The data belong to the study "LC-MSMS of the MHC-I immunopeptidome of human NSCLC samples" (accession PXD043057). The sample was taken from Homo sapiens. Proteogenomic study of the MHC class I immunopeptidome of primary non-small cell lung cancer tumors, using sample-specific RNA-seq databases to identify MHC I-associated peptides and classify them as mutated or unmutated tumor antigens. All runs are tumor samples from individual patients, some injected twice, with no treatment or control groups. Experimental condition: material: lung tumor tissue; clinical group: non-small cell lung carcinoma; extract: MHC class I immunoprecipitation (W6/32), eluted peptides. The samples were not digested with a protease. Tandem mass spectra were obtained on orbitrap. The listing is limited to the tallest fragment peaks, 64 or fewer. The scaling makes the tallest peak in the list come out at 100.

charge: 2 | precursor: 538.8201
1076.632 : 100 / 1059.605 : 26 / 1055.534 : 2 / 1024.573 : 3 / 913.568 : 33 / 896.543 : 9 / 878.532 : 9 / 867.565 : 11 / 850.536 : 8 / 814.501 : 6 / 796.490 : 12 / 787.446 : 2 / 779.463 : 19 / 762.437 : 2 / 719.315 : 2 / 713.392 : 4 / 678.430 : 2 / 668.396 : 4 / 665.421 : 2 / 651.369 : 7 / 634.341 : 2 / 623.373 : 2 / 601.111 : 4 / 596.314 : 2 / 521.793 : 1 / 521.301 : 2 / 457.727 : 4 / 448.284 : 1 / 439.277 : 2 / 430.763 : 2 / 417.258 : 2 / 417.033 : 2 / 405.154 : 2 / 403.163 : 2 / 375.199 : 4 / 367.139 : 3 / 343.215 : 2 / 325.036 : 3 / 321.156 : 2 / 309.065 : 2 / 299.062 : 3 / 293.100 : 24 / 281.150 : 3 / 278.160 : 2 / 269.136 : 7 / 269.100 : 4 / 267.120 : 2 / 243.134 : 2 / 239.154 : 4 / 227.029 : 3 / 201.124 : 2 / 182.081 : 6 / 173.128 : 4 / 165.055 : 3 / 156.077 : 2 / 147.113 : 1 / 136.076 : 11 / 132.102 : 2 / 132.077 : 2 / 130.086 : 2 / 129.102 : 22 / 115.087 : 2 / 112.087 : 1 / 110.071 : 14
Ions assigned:
- 182.081: y1+
- 281.150: y2+
- 678.430: y5+
- 278.160: b4++
- 668.396: b5+
- 796.490: b6+
- 448.284: b7++
- 651.369: b5-NH3+
- 779.463: b6-NH3+
- 878.532: b7-NH3+
- 439.277: b7-H2O++
- 1076.632: precursor+
- 112.087: immonium R-NH3
- 136.076: immonium Y
Candidate: NQRRLKVY (98%)
Mods: none
Calculated mass: 1075.6251 Da
Explained intensity: 41%
Bond coverage: 5 of 7
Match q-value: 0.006
Species: Homo sapiens
Residues the ladder does not order: N1-R3